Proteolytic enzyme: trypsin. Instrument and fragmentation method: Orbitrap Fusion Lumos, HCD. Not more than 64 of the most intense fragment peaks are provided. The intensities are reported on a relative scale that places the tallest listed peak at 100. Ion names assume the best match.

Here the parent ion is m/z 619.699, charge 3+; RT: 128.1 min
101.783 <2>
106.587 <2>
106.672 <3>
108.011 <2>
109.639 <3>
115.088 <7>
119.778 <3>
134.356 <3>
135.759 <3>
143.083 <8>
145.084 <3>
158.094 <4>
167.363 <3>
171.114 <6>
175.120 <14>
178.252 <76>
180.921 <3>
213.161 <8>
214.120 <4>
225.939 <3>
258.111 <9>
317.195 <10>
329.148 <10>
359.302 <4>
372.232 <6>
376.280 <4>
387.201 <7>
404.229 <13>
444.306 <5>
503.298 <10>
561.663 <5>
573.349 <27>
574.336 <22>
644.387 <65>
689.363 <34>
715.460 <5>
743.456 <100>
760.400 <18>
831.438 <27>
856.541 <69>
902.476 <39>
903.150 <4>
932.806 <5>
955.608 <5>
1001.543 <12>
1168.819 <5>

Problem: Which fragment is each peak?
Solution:
y1 +R	175.120
y3 +AA	317.195
y4 +S	404.229
y5 +V	503.298
y6 +A	574.336
y7 +D	689.363
y8 +A	760.400
y9 +A	831.438
y10 +A	902.476
y11 +V	1001.543
b2 +(+229.16)-TI	444.306
b3 +E	573.349
b4 +A	644.387
b5 +V	743.456
b6 +L	856.541
b7 +V	955.608
y1-NH3	158.094
y4-NH3	387.201
a5	715.460
internal AA-CO	115.088
internal AA	143.083
internal AV	171.114
internal VL	213.161
internal AAA	214.120
internal AAD	258.111
internal AAAD	329.148

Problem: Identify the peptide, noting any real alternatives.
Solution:
  (+229.16)-TIEAVLVAAADAVSAAR - 0.99

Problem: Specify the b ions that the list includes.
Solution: b2, b3, b4, b5, b6 and b7.

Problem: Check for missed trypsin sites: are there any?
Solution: None were missed.

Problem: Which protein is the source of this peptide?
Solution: Ribonuclease Y (rny, Q24W62), residues 418 to 434.